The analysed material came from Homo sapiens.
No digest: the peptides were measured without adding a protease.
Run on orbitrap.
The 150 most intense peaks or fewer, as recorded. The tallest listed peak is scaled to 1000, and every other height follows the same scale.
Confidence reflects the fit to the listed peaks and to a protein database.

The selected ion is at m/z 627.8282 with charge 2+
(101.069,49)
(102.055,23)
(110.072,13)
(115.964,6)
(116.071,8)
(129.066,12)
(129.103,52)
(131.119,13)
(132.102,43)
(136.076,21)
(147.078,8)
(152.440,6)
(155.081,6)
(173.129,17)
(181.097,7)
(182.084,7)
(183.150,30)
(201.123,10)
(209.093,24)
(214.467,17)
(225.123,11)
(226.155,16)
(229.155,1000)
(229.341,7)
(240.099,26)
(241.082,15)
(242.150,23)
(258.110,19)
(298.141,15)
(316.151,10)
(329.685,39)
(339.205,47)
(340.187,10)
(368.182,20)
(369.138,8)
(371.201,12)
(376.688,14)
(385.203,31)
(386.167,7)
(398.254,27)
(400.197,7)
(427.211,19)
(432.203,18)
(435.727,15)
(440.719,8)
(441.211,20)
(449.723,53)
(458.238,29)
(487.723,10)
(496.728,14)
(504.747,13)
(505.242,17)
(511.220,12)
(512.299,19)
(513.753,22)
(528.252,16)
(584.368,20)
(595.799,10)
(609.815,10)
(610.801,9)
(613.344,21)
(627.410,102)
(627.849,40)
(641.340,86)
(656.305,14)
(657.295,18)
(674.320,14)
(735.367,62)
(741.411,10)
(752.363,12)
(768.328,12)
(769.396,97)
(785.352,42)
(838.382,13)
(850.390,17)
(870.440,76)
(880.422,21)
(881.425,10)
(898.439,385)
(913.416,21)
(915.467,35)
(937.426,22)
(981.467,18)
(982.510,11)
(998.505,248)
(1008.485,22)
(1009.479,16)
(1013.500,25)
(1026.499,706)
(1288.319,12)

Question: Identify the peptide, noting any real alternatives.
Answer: LQRNEQEQPL [0.99]

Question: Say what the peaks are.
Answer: immonium E (102.055), y1 (132.102), b2-17 (225.123), y2 (229.155), internal-EQ-18 (240.099), b2 (242.150), internal-EQ (258.110), y3-18 (339.205), y3-17 (340.187), b6-17^2+ (376.688), b6^2+ (385.203), internal-QEQ (386.167), b3 (398.254), internal-RNE (400.197), b7-18^2+ (440.719), b7-17^2+ (441.211), b7^2+ (449.723), b8-18^2+ (504.747), b8-17^2+ (505.242), b4 (512.299), b8^2+ (513.753), internal-QRNE (528.252), a5 (613.344), b5 (641.340), b6-17 (752.363), b6 (769.396), a7 (870.440), b7-18 (880.422), b7-18 M+1 (881.425), b7 (898.439), a8 (998.505), b8-18 (1008.485), y8 (1013.500), b8 (1026.499)

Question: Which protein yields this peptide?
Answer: Sulfhydryl oxidase 1 (QSOX1, O00391), residues 628 to 637.

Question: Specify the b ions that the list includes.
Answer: b2, b3, b4, b5, b6, b7 and b8.

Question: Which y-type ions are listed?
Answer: y1, y2 and y8.